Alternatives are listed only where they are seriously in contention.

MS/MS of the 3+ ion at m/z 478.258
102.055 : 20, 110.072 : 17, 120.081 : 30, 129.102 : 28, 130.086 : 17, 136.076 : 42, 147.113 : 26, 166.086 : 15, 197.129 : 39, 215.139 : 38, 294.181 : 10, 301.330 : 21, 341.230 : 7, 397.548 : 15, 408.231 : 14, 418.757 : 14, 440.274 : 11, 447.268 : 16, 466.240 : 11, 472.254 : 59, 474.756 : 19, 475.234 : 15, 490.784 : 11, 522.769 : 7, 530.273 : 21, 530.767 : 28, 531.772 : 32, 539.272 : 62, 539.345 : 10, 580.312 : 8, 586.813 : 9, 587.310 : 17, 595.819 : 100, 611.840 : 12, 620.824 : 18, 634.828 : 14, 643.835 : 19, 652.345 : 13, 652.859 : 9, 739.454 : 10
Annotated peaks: 147.113 y(1) +K, 474.756 y(8)(2+), 539.272 y(9)(2+) +E, 595.819 y(10)(2+) +I, 397.548 y(10)(3+), 643.835 b(11)(2+), 129.102 y(1)-H2O, 130.086 y(1)-NH3, 466.240 y(8)-NH3(2+), 530.273 y(9)-H2O(2+), 530.767 y(9)-NH3(2+), 586.813 y(10)-H2O(2+), 587.310 y(10)-NH3(2+), 634.828 b(11)-H2O(2+), 102.055 a(1), 215.139 a(2), 472.254 precursor-H2O(3+)
Interpretation: ELIECARRVSEK
Match confidence: probable
Modifications: none
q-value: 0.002
Protein match: Talin-1 (Tln1, P26039)
Position in protein: 1949-1960
Protein's organism: Mus musculus

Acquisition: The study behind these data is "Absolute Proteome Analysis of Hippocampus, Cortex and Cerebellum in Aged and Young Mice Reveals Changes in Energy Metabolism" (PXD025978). The sample comes from Mus musculus. Proteolysis was carried out with trypsin. MS2 spectra: HCD, acquired on Q Exactive HF.